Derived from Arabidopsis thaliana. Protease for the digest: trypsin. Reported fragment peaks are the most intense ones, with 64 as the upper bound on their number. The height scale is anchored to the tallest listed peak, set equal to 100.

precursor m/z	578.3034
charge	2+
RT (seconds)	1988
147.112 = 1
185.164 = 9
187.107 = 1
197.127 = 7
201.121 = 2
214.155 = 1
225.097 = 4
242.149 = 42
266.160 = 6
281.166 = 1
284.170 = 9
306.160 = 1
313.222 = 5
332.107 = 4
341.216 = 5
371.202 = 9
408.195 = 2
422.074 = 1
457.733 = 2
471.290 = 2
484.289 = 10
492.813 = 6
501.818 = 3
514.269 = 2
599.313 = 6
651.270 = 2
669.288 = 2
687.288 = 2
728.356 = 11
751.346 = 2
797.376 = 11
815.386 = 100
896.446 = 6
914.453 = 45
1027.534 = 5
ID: GALVSEDLSHK, probability 99%
Modifications: none | Calculated monoisotopic mass: 1154.5932 Da | Bonds covered: 9 of 10 | Precursor neutral mass: 1154.592 Da | Order taken from the database: G1-A2
Ion assignments: 815.386 y7+; 914.453 y8+; 242.149 b3+; 728.356 y6+; 797.376 y7-H2O+; 484.289 y4+; 284.170 y2+; 371.202 y3+; 266.160 y2-H2O+; 599.313 y5+; 896.446 y8-H2O+; 313.222 a4+; 1027.534 y9+; 341.216 b4+; 332.107 internal-SED; 225.097 internal-SH; 457.733 y8++; 514.269 y9++; 408.195 y7++; 201.121 internal-LS; 147.112 y1+; 214.155 a3+; 187.107 internal-VS